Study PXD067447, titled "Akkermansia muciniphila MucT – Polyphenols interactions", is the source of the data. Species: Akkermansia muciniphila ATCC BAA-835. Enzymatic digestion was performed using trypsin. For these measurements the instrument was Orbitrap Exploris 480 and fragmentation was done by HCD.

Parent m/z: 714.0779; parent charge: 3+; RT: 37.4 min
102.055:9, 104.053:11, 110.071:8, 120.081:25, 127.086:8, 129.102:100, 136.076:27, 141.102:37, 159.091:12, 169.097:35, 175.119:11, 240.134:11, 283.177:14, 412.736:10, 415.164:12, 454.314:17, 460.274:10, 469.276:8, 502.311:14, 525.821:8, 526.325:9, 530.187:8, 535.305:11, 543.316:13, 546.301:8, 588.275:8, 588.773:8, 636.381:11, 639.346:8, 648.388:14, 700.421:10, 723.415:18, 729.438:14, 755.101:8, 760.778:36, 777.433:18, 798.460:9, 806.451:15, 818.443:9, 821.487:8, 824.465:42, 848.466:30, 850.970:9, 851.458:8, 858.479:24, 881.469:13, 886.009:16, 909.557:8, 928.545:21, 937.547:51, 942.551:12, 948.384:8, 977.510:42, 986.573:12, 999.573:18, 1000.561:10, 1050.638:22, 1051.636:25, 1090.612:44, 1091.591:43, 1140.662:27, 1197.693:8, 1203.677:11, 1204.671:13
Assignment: RVVVPGDTLIIEAELTKMR
Conf.: secure, 99%
Modifications: none; Formula: C94H166N26O28S; Theoretical neutral mass: 2139.2086 Da; Error: +1.5 ppm; Intensity explained: 38%; Bond coverage: 11 of 18; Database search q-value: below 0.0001; Protein's organism: Akkermansia muciniphila; Stretches of unproven order: R1-V4, P5-D7, T16-M18
Fragment assignments:
mz,ion
102.06,Imm-E
104.05,Imm-M
120.08,b2-NH3++
175.12,y1
412.74,b8++
454.31,b4
460.27,b9-H2O++
469.28,b9++
525.82,b10++
526.33,b10++ 13C
535.31,y4
648.39,y5
723.42,b7
777.43,y6
806.45,b8-H2O
824.47,b8
848.47,y7
909.56,a9
937.55,b9
977.51,y8
1050.64,b10
1051.64,b10 13C
1203.68,y10
1204.67,y10 13C